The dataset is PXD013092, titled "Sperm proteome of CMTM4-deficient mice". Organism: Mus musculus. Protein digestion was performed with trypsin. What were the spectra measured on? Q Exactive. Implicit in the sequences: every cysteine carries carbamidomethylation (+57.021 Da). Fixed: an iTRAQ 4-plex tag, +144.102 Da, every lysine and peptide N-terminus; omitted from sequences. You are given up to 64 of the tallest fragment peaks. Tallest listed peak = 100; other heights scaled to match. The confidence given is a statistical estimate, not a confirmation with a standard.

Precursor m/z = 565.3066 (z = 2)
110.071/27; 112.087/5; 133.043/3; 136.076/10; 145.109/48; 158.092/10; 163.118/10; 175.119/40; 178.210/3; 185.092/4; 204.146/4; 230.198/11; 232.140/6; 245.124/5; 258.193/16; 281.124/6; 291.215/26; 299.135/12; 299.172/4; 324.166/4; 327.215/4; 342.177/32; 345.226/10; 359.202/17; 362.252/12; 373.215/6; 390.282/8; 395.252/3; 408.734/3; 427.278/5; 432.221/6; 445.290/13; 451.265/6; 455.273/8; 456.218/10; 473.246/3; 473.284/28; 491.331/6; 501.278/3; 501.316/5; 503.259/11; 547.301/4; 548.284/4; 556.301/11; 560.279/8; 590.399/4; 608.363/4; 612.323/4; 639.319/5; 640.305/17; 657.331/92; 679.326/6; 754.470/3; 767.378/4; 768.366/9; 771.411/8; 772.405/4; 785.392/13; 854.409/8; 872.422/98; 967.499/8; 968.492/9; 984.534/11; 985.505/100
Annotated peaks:
112.087,R-17 immonium
145.109,cleaved tag
158.092,y1-17
175.119,y1
185.092,internal PS
230.198,a1
245.124,y2-17
258.193,b1
281.124,internal PSN-18
299.135,internal PSN
327.215,b2-18
342.177,y3-17
345.226,b2
359.202,y3
445.290,a3
455.273,b3-18
456.218,y4-17
473.246,y4
473.284,b3
556.301,parent-18^2
560.279,y5
639.319,y6-18
640.305,y6-17
657.331,y6
767.378,y7-18
768.366,y7-17
771.411,b6
785.392,y7
854.409,y8-18
872.422,y8
Likeliest peptide: LSQPSNPSR, 99%
Modified residues: only the fixed ones; Elemental formula: C44[13C]3H80N15[15N]O16; Calculated mass: 1128.6009 Da; Bond coverage: 7 of 8; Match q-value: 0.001; Protein match: Endothelial lipase (Lipg, Q9WVG5); Species: Mus musculus; Observed mass: 1128.599 Da